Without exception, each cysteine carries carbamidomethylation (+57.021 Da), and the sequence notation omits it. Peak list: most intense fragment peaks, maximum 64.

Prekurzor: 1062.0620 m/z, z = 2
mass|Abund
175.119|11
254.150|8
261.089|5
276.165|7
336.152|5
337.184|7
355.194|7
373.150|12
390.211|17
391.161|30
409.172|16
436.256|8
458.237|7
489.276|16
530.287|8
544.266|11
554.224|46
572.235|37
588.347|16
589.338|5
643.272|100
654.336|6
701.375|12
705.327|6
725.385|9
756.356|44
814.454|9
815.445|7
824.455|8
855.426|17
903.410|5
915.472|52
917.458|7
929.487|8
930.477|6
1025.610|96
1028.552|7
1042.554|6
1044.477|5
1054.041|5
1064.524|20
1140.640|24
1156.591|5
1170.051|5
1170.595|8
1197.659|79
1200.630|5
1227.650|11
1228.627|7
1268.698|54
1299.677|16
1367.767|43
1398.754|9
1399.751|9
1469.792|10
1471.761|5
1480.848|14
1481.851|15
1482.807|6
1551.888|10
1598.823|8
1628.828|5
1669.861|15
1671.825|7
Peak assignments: y1 at 175.119 | y2 at 276.165 | y3 at 390.211 | b3-H2O at 391.161 | b3 at 409.172 | y4 at 489.276 | b4-H2O at 554.224 | b4 at 572.235 | y5 at 588.347 | b5 at 643.272 | b6 at 756.356 | b7 at 855.426 | y9 at 1025.610 | y10 at 1140.640 | y11 at 1197.659 | y12 at 1268.698 | y13 at 1367.767 | y14 at 1480.848 | y14 isotope at 1481.851 | y15 at 1551.888
Candidates, best first:
1. [+43.0058]-YTTYAIVAGDPNIIVVNTR (strong)
Modifications: carbamylation on the N-terminus
Molecular formula: C95H151N25O30
Calculated mass: 2122.1059 Da
Precursor mass error: +1.7 ppm
Bonds covered: 13 of 18
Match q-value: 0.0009
Organism: Synechocystis sp.
Measured neutral mass: 2122.109 Da

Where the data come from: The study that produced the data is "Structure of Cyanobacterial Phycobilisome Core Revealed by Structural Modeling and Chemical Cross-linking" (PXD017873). This sample is of Synechocystis sp. PCC 6803 substr. GT-S origin. Recorded for this sample: treatment: BS3 chemical cross-linking. The digestion used trypsin. Note that the instrument was Q Exactive HF.